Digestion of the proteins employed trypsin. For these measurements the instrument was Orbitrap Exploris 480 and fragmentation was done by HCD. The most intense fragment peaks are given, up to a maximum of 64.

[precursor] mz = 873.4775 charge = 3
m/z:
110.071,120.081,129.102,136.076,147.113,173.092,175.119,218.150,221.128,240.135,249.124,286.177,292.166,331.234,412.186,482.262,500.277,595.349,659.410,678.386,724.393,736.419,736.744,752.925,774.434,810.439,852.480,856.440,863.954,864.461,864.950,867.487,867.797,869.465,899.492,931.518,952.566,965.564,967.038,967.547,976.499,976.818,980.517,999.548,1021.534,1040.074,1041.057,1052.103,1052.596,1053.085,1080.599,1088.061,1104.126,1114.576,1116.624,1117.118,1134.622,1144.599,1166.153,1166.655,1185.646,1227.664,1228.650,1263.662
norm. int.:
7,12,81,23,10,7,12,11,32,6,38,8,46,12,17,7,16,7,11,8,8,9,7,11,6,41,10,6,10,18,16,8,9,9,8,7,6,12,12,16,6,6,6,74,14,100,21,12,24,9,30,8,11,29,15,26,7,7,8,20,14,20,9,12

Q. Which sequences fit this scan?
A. TFYKPALAELEKLDPQDASGILAK
Reliability: very high, 99%

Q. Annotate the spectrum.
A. 1040.074 (y(20)++) | 129.102 (y(1)-H2O) | 999.548 (y(10)) | 292.166 (internal-YK) | 810.439 (b(14)++) | 249.124 (b(2)) | 221.128 (a(2)) | 1114.576 (y(11)) | 136.076 (Imm-Y) | 1227.664 (y(12)) | 412.186 (b(3)) | 500.277 (y(10)++) | 1116.624 (b(10)-H2O) | 1021.534 (b(9)) | 1185.646 (y(22)++) | 120.081 (Imm-F) | 1263.662 (b(11)) | 331.234 (y(3)) | 659.410 (y(7)) | 1104.126 (y(21)++) | 218.150 (y(2)) | 752.925 (b(13)++) | 147.113 (y(1)) | 867.797 (precursor-NH3+++) | 736.419 (y(21)+++) | 1088.061 (b(20)++) | 899.492 (y(17)++) | 286.177 (y(6)-NH3++) | 678.386 (y(13)++) | 1134.622 (b(10)) | 482.262 (internal-PALAE) | 1144.599 (b(21)++) | 595.349 (internal-PALAEL) | 774.434 (y(8)) | 980.517 (b(17)++)